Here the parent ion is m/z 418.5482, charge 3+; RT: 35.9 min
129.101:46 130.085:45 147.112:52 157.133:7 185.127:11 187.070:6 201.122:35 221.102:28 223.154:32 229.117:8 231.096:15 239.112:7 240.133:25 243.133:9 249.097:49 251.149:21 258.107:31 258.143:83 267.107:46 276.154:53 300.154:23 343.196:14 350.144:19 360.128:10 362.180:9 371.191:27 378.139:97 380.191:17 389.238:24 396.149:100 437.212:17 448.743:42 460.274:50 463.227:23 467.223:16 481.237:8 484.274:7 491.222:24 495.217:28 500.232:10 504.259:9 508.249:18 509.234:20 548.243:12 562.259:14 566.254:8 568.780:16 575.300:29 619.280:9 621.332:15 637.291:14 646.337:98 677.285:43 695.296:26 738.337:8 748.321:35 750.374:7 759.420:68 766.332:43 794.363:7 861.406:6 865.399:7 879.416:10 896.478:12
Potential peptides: {"VEEHIADALEK": "99%"}
Modifications: none
Theoretical neutral mass: 1252.6299 Da
Precursor error: -5.7 ppm
Share of listed intensity explained: 63%
Neutral mass: 1252.623 Da
Order not shown by the fragments: V1-E2
Ion assignments: 396.149 -> internal EEH, 646.337 -> y6, 378.139 -> internal EEH-18, 258.143 -> y2-18, 759.420 -> y7, 276.154 -> y2, 147.112 -> y1, 460.274 -> y4, 129.101 -> y1-18, 130.085 -> y1-17, 448.743 -> y8^2, 201.122 -> a2, 258.107 -> internal ADA, 575.300 -> y5, 495.217 -> b4, 371.191 -> internal IADA, 389.238 -> y3, 300.154 -> internal IAD, 509.234 -> internal EEHI, 380.191 -> internal EHI, 437.212 -> internal HIAD, 568.780 -> y10-18^2, 467.223 -> a4, 896.478 -> y8, 362.180 -> internal EHI-18, 504.259 -> y9-18^2, 229.117 -> b2, 794.363 -> b7, 865.399 -> b8

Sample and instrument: The proteins underwent trypsin digestion. Measured on Orbitrap Fusion Lumos (HCD).